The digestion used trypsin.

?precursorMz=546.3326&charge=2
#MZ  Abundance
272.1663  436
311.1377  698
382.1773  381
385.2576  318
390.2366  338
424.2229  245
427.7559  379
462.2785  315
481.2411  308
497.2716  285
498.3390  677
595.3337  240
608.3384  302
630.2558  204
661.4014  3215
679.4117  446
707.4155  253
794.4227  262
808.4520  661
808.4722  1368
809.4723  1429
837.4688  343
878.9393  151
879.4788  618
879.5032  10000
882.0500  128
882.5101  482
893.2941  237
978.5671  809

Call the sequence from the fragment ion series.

The precursor appears at m/z 546.3326 with charge 2+; its neutral mass is 1090.651 Da.

y series from the C-terminal end, starting value H2O + H+ (19.018):
y(n) 385.2576: +366.2398 = a gap, not read here
y(n) 498.3390: +113.0814 = L/I
y(n) 661.4014: +163.0624 = Y
y(n) 808.4722: +147.0708 = F
y(n) 879.5032: +71.0310 = A
y(n) 978.5671: +99.0639 = V
The last y ion falls 113.09 short of MH+, which corresponds to L/I

So far the sequence reads LVAFYL[366.2398], with masses in place of the unread parts. L = Leu or Ile.

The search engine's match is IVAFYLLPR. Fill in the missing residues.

Gap 366.2398 -> LPR (366.238)
Whole peptide: calculated 1090.654 Da, measured 1090.651.

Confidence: very strong
Annotated peaks:
* 879.5032 = y7
* 661.4014 = y5
* 809.4723 = y6 M+1
* 808.4722 = y6
* 978.5671 = y8
* 311.1377 = internal-FY
* 498.3390 = y4
* 679.4117 = a6
* 382.1773 = internal-AFY
* 390.2366 = internal-YLL
* 385.2576 = y3
* 481.2411 = internal-VAFY
* 707.4155 = b6
* 424.2229 = internal-FYL